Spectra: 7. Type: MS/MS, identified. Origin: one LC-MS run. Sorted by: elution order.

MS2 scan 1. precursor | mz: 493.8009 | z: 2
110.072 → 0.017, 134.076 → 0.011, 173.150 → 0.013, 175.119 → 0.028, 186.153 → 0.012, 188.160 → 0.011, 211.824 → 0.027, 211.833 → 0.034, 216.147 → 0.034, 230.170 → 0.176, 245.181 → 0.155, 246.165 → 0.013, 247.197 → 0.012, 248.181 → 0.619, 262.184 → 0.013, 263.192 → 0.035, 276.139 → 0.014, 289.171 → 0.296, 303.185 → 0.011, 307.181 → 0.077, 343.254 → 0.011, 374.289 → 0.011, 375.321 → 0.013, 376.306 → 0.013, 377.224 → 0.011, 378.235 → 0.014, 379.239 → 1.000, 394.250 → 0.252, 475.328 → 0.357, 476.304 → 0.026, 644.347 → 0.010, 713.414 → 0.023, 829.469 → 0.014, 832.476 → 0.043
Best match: (tmt)-IQAGNVR [high, 90%]
Fragment ions: whole tag 230.170 | y1 175.119 | b5 713.414 | b1 343.254 | y6 644.347

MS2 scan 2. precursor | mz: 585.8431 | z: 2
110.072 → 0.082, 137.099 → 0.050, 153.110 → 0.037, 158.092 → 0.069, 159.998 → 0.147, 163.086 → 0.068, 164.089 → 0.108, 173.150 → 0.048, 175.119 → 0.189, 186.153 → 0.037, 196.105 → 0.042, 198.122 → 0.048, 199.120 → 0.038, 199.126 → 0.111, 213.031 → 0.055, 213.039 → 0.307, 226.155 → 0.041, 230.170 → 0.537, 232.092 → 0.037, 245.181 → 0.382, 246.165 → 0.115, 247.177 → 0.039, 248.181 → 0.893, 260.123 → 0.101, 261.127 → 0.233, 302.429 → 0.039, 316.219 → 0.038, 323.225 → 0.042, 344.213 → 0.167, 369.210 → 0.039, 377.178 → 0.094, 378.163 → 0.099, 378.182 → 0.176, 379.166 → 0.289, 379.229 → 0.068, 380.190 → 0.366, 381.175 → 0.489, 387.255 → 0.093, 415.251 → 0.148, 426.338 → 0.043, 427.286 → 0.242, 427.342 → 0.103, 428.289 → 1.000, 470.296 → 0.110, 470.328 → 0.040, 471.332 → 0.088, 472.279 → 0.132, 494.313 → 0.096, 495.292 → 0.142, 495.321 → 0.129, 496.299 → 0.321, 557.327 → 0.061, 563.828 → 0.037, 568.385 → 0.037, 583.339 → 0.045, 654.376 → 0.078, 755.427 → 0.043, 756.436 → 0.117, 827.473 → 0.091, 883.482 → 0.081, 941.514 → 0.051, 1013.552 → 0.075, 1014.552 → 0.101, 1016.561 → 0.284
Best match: (tmt)-NAPAATAGLR [high, 90%]
Fragment ions: whole tag 230.170 | y1 175.119 | b1 344.213 | b2 415.251 | y8 756.436 | a2 387.255 | y9 827.473 | b8 883.482 | b5 654.376 | y1-NH3 158.092 | b4 583.339 | b6 755.427 | a1 316.219

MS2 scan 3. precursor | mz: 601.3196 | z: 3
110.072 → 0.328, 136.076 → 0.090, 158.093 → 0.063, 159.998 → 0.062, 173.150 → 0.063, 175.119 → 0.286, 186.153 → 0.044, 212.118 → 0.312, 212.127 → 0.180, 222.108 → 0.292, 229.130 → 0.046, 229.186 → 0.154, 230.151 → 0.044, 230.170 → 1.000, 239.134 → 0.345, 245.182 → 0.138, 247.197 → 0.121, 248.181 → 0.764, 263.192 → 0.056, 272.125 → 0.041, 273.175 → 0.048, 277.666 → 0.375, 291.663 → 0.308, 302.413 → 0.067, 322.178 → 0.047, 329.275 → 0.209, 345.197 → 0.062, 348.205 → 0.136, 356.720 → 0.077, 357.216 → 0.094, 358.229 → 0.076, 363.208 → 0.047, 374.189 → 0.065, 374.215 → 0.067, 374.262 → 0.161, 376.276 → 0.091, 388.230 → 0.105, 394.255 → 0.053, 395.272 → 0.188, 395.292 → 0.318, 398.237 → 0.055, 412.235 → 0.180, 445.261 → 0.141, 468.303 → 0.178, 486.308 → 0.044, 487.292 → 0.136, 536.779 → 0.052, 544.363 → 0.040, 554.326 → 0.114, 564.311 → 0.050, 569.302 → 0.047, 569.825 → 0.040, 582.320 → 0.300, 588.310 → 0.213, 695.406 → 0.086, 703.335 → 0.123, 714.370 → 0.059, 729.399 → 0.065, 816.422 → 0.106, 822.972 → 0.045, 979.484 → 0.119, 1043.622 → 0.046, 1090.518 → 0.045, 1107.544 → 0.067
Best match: (tmt)-QSHLQYLDAEAAAR [very high, 99%]
Fragment ions: whole tag 230.170 | H immonium 110.072 | b3++ 291.663 | b3 582.320 | y1 175.119 | y6 588.310 | b5++ 412.235 | b2 445.261 | b4++ 348.205 | y7 703.335 | y9 979.484 | a3 554.326 | y8 816.422 | y4 388.230 | Y immonium 136.076 | b4 695.406 | b1 358.229 | y10 1107.544 | y1-NH3 158.093 | b3-H2O 564.311 | y2-NH3 229.130 | y10-NH3 1090.518 | int. AEA 272.125

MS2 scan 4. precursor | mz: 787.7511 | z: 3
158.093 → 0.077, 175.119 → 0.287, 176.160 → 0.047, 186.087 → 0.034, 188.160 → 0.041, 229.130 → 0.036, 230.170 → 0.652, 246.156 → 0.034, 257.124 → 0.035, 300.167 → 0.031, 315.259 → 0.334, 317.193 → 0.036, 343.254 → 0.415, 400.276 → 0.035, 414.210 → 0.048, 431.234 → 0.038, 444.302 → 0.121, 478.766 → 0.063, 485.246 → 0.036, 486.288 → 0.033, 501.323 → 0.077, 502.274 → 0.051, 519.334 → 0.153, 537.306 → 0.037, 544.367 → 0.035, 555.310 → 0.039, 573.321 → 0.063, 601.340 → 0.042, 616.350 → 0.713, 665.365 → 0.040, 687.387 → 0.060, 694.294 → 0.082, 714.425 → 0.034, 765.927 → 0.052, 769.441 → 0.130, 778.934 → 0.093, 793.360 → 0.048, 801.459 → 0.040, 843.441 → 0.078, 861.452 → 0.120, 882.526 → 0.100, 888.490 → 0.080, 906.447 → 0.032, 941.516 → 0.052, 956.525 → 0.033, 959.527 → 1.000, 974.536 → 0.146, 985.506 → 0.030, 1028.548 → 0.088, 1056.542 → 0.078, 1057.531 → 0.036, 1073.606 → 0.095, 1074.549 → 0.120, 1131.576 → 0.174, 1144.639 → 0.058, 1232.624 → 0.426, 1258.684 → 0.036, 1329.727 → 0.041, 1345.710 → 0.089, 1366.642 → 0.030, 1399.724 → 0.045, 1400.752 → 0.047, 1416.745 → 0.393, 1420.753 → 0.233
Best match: (tmt)-NAASPVLIGSTGSALVGTC(cam)GGSR [high, 90%]
Fragment ions: whole tag 230.170 | y1 175.119 | b6 769.441 | b7 882.526 | y7 694.294 | y1-NH3 158.093 | b4 573.321 | y8 793.360 | b4-H2O 555.310 | b3 486.288 | y9 906.447 | y15 1366.642
Another precursor seems to contribute: (tmt)-ITGNASSIVANAAR [z=2] - y2 246.156 | y3 317.193 | y4 431.234 | b2 444.302 | b3 501.323 | y5 502.274 | y6 601.340 | y7 714.425 | y8 801.459 | y9 888.490 | y10 959.527

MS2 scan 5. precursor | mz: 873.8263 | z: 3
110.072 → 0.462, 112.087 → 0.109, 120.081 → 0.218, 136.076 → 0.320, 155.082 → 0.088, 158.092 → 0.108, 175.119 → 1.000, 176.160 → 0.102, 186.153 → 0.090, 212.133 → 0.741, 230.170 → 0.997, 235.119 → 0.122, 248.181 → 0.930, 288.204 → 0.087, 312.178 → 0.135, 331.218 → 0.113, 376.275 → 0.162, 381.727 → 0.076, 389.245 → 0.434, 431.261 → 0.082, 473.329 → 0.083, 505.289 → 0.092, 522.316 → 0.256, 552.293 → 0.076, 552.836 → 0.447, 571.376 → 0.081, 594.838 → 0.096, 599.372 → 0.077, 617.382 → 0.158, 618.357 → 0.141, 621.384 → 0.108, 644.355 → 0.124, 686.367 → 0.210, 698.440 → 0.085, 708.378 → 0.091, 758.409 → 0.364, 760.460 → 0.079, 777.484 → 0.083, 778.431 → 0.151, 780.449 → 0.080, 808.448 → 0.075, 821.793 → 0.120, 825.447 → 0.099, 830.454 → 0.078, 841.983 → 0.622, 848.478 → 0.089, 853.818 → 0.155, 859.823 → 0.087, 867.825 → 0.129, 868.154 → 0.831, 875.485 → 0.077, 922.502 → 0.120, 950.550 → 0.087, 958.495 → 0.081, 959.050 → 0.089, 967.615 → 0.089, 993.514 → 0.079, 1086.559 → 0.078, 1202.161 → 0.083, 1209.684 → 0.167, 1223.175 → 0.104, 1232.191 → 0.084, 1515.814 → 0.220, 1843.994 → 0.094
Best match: (tmt)-NQVDRFNLAIDVIDRVPHLR [high, 90%]
Fragment ions: y1 175.119 | whole tag 230.170 | parent-NH3+++ 868.154 | H immonium 110.072 | y9++ 552.836 | y6++ 389.245 | b11++ 758.409 | y4 522.316 | b11 1515.814 | F immonium 120.081 | b4 686.367 | parent-H2O+++ 867.825 | b9++ 644.355 | int. PH 235.119 | R-NH3 immonium 112.087 | y1-NH3 158.092 | y5 621.384 | b19++ 1223.175 | b5-NH3 825.447 | y4-NH3 505.289 | y16-NH3++ 959.050 | y2 288.204 | y6 777.484 | y6-NH3 760.460 | b7-NH3 1086.559 | y7-NH3 875.485 | b7++ 552.293

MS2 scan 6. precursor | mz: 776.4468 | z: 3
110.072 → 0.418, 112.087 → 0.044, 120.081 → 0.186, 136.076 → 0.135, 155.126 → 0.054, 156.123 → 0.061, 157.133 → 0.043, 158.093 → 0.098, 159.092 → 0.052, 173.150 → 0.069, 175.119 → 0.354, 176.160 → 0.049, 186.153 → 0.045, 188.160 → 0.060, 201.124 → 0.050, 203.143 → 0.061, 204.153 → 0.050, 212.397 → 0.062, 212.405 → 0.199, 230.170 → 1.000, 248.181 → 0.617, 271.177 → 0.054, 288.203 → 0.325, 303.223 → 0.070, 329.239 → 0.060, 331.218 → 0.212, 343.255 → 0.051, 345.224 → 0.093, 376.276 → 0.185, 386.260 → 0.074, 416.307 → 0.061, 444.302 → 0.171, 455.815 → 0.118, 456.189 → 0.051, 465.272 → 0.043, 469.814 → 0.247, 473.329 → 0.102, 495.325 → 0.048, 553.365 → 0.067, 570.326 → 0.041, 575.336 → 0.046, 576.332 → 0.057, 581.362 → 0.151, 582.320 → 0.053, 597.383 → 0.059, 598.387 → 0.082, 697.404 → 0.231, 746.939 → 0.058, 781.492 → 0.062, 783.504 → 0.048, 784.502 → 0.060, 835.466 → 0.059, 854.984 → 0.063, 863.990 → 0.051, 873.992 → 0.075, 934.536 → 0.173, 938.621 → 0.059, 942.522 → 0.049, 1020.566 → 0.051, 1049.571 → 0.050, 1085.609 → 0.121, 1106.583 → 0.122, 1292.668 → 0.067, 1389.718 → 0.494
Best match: (tmt)-TIHK(tmt)PWGDVFSLAELR [very high, 99%]
Fragment ions: whole tag 230.170 | y12 1389.718 | H immonium 110.072 | y1 175.119 | y2 288.203 | b4++ 469.814 | b8++ 697.404 | b1 331.218 | F immonium 120.081 | y8 934.536 | b2 444.302 | b3 581.362 | y10 1106.583 | y1-NH3 158.093 | y13++ 873.992 | a1 303.223 | a3 553.365 | y11 1292.668 | b11-H2O++ 854.984 | a2 416.307 | b4 938.621 | y7 835.466 | b9++ 746.939 | y2-NH3 271.177 | W immonium 159.092 | b11++ 863.990 | int. PWGD 456.189 | b14++ 1020.566 | int. SL 201.124 | y9 1049.571 | y14++ 942.522 | int. HK(tmt) 495.325 | R-NH3 immonium 112.087

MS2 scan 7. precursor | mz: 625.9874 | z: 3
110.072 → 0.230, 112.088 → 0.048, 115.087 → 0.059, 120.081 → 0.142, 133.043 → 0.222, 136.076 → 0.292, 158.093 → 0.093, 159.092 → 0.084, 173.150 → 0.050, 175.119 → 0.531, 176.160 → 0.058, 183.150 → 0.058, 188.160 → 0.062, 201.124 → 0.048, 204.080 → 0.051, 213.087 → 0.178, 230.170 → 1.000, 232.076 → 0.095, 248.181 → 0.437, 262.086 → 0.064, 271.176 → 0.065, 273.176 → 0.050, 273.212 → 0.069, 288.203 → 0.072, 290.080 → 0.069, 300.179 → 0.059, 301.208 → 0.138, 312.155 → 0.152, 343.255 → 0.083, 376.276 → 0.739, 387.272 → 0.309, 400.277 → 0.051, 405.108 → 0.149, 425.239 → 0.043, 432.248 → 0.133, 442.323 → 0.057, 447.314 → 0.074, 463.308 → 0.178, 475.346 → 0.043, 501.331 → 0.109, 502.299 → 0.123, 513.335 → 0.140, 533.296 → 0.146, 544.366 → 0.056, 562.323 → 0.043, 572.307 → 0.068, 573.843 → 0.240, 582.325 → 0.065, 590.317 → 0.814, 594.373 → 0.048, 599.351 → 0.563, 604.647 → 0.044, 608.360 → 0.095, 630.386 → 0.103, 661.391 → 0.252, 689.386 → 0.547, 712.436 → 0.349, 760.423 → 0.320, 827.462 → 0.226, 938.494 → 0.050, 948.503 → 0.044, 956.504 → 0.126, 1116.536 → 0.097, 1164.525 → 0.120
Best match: (tmt)-AMTGVAC(cam)EDLPDVLR [very high, 99%]
Fragment ions: whole tag 230.170 | b4 590.317 | y5 599.351 | b5 689.386 | y1 175.119 | y6 712.436 | b6 760.423 | y3 387.272 | a5 661.391 | y7 827.462 | C(cam) immonium 133.043 | int. PD 213.087 | int. PDV 312.155 | int. C(cam)ED 405.108 | b3 533.296 | b1 301.208 | b2 432.248 | y8 956.504 | y4 502.299 | b9 1164.525 | y9 1116.536 | int. AC(cam) 232.076 | y1-NH3 158.093 | y2 288.203 | a1 273.212 | int. C(cam)E 290.080 | b4-H2O 572.307 | y5-NH3 582.325 | y2-NH3 271.176 | int. C(cam)E-CO 262.086 | y5++ 300.179 | int. AC(cam)-CO 204.080 | y8-H2O 938.494 | R-NH3 immonium 112.088 | a4 562.323 | int. LPDV 425.239

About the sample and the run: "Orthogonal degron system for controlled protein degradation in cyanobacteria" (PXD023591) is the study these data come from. The biological material was derived from Synechococcus elongatus PCC 7942 = FACHB-805. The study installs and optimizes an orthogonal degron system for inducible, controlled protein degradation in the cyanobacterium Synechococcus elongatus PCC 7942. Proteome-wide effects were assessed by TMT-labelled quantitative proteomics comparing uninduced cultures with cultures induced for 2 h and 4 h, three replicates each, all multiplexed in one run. Recorded for this sample: strain: PCC 7942; method: TMT labelling, nanoLC-MS/MS Q Exactive HF-X, HCD DDA; mixed conditions: uninduced, 2 h induced, 4 h induced degron system (3 replicates each). Digestion of the proteins employed trypsin.